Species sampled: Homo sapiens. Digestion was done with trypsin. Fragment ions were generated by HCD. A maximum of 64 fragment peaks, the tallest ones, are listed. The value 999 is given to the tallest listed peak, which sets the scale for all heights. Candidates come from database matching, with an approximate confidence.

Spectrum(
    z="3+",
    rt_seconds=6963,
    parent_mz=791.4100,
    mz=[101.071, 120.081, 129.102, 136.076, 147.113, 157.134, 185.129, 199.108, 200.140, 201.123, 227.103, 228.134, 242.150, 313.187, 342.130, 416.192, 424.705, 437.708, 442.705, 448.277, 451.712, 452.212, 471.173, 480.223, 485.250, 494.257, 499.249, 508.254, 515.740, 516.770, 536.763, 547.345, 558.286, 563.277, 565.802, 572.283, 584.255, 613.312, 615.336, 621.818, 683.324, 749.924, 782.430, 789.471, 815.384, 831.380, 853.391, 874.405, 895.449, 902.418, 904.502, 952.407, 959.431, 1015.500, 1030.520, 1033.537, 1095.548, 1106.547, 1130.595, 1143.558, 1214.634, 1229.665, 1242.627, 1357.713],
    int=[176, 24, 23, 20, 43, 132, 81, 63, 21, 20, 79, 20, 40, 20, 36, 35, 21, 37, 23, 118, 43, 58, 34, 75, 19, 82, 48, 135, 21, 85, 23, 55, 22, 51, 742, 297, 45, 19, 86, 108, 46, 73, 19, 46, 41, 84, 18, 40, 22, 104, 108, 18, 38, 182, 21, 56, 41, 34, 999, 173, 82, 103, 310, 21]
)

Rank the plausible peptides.
* ALQGREC(cam)SLQVPEDELVSTLK	99%

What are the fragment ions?
1130.595: y10, 565.802: y10++, 1242.627: b11, 572.283: b10++, 1015.500: b9, 101.071: imm Q, 1143.558: b10, 508.254: b9++, 157.134: a2, 448.277: y4, 904.502: y8, 621.818: b11++, 902.418: b8, 1229.665: y11, 615.336: y11++, 1214.634: a11, 185.129: b2, 227.103: int. PE, 199.108: int. PE-CO, 1033.537: y9, 547.345: y5, 563.277: b10-H2O++, 499.249: b9-H2O++, 789.471: y7, 683.324: int. PEDELV, 584.255: int. PEDEL, 147.113: y1, 451.712: b8++, 815.384: b7, 242.150: int. LQ, 342.130: int. PED, 471.173: int. PEDE, 442.705: b8-H2O++, 129.102: y1-H2O, 200.140: int. QV-CO, 1357.713: y12, 1030.520: y18++, 228.134: int. QV, 201.123: int. SL, 313.187: b3

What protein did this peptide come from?
Ubiquitin-like protein 4A (UBL4A, P11441), residues 7 to 27.